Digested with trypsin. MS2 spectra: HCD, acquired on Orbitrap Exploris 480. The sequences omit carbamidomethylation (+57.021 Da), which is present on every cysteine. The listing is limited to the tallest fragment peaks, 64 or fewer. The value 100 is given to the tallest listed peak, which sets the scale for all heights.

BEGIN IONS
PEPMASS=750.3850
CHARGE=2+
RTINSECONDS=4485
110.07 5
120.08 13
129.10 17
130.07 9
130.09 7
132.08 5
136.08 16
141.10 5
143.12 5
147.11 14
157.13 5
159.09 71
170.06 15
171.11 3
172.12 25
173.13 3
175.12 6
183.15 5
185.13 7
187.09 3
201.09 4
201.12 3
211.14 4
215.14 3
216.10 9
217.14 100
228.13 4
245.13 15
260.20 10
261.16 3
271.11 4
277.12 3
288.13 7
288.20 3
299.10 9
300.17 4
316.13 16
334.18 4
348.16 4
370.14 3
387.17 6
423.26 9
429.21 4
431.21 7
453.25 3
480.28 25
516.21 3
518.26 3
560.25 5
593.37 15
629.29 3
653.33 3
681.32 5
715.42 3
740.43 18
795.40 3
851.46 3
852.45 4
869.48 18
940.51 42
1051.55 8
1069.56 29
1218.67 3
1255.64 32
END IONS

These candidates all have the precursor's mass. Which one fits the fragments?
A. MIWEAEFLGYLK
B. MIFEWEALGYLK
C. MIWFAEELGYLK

A
Ion matches (b and y): 13 for A, 7 for B and 10 for C.

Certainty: 0.99
Identified fragments:
147.11,y1
260.20,y2
423.26,y3
480.28,y4
593.37,y5
740.43,y6
869.48,y7
940.51,y8
1069.56,y9
1255.64,y10
245.13,b2
431.21,b3
560.25,b4
129.10,y1-H2O
130.09,y1-NH3
851.46,y7-H2O
852.45,y7-NH3
1051.55,y9-H2O
217.14,a2
143.12,LG-CO internal
171.11,LG internal
201.09,EA internal
261.16,FL internal
277.12,EF internal
288.13,WE-CO internal
300.17,IW internal
316.13,WE internal
334.18,LGY internal
348.16,AEF internal
387.17,WEA internal
429.21,IWE internal
516.21,WEAE internal
120.08,imm F
136.08,imm Y
159.09,imm W